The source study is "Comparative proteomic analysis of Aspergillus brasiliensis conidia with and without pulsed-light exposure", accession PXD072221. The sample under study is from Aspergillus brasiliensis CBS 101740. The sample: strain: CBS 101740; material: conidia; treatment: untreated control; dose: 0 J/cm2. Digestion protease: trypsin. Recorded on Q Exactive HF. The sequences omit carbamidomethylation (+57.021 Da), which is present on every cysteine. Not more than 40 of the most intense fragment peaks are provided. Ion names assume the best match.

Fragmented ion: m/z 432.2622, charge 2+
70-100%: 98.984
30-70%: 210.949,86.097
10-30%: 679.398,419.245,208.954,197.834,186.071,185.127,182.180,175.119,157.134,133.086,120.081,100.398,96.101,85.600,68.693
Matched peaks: 86.097: Imm-L/I; 120.081: Imm-F; 157.134: a(2); 175.119: y(1); 185.127: b(2); 419.245: y(3); 679.398: y(5)
Putative IDs:
1) LAFLMLR (confidence 0.80)